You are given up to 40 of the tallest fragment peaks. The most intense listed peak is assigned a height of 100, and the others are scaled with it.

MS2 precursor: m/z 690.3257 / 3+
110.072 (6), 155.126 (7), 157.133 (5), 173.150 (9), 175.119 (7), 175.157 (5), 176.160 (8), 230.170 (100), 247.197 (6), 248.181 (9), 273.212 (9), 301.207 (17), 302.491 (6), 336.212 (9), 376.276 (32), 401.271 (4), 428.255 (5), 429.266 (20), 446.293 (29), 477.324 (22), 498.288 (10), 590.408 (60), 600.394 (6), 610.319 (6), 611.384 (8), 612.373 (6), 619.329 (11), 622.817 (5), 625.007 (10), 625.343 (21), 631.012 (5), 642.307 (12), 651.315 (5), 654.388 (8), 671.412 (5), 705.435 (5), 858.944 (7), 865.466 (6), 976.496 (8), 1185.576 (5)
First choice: (tmt)-AQS(ph)RS(ph)REC(cam)DITK(tmt) (0.99)
Modifications: a TMT 6/10/11-plex tag on the N-terminus, phosphorylation on S3, phosphorylation on S5, carbamidomethylation on C8 and a TMT 6/10/11-plex tag on K12; Elemental formula: C72[13C]8H141N23[15N]2O32P2S; Error: -1.3 ppm; Bonds covered: 7 of 11; Species: Homo sapiens; Residues the ladder does not order: S3-E7
Interpreted peaks: 230.170 is intact tag; 273.212 is a1+; 301.207 is b1+; 376.276 is y1+; 401.271 is a2+; 429.266 is b2+; 477.324 is y2+; 498.288 is b3-H3PO4+; 590.408 is y3+; 610.319 is y8-H3PO4++; 654.388 is b4-H3PO4+; 705.435 is y4+; 865.466 is y5+; 976.496 is y6-H2O+

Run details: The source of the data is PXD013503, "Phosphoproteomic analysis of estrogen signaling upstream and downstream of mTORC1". Sample source (organism): Homo sapiens. Sample details: strain: MCF-7; material: cells; mixed conditions: estrogen; estrogen plus rapamycin. Instrument used: Q Exactive.